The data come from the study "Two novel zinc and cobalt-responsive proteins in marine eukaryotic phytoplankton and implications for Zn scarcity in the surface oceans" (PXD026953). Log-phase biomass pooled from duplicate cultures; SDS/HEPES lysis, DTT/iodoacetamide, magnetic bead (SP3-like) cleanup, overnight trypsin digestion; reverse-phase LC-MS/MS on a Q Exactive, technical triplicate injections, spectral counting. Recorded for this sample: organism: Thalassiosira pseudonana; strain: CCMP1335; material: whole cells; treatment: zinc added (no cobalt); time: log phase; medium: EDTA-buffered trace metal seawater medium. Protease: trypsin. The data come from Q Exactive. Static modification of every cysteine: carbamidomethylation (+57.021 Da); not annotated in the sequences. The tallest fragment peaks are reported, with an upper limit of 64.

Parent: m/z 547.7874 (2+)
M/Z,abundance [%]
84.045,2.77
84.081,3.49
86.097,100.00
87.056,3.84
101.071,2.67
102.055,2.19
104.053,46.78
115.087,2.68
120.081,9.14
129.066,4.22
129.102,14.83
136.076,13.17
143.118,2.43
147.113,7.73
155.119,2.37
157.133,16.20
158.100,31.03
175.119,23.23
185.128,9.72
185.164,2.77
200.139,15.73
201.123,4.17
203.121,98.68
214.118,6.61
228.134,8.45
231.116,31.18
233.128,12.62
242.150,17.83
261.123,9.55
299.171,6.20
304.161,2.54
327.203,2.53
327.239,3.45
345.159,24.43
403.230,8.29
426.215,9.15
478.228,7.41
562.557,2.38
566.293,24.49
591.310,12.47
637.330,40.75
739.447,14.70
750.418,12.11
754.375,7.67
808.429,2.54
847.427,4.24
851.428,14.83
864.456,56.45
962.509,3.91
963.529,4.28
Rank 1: MVNLAYVER (confident)
Mods: none; Formula: C48H79N13O14S; Precursor error: +1.1 ppm; Matched intensity: 73%; Backbone bonds with an ion: 8 of 8; Protein match: Ca2+-dependent membrane-binding protein annexin (THAPSDRAFT_268316, B8BV10); Observed mass: 1093.560 Da
What each peak is: 84.045 -> immonium E-H2O | 86.097 -> immonium L/I | 87.056 -> immonium N | 102.055 -> immonium E | 104.053 -> immonium M | 136.076 -> immonium Y | 157.133 -> int(LA-CO) | 175.119 -> y1 | 185.128 -> int(LA) | 200.139 -> int(NL-CO) | 203.121 -> a2 | 214.118 -> int(VN) | 228.134 -> int(NL) | 231.116 -> b2 | 299.171 -> int(NLA) | 304.161 -> y2 | 327.203 -> int(VNL) | 345.159 -> b3 | 403.230 -> y3 | 566.293 -> y4 | 637.330 -> y5 | 750.418 -> y6 | 847.427 -> y7-NH3 | 864.456 -> y7 | 963.529 -> y8